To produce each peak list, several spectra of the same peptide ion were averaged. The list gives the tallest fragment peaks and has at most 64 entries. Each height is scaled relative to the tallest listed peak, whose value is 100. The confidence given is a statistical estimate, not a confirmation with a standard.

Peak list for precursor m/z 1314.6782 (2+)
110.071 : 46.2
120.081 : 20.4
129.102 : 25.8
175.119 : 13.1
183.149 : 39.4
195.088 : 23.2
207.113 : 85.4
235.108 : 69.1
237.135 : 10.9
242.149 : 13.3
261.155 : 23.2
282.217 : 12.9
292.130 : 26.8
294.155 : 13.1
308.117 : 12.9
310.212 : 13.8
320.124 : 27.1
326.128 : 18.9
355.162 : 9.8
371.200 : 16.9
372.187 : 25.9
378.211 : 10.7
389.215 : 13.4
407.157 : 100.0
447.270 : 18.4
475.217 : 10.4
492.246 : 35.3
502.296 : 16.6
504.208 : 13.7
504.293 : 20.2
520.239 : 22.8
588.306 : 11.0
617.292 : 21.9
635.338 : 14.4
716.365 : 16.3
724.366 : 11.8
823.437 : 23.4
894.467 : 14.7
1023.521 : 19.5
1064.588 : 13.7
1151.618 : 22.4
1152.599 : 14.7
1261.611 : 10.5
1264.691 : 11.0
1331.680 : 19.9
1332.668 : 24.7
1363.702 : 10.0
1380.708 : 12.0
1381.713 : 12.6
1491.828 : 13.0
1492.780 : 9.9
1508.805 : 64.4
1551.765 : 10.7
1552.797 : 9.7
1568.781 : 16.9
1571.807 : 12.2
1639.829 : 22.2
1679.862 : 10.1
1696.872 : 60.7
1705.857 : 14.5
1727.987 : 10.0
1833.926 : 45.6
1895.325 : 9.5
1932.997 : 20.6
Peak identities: y2 +NK (261.155), y3 +Q (389.215), y4 +L (502.296), b2 +SF (235.108), b3 +G (292.130), b4 +D (407.157), b5 +I (520.239), b6 +P (617.292), b10 (1023.521), y1-H2O (129.102), y3-H2O (371.200), y3-NH3 (372.187), a2 (207.113), a5 (492.246), int(VHG) (294.155), int(PLV) (310.212), int(FGD) (320.124), int(PLVH) (447.270), int(PLVHG) (504.293), imm. H (110.071), imm. F (120.081)
Possible sequences: {"SFGDIPLVHGM[+15.9949]PFVSGVGIEALQNK": 0.90}
Monoisotopic mass: 2627.3418 Da; Explained intensity: 46%

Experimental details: Sample from Escherichia coli. Tandem mass spectra were obtained by HCD.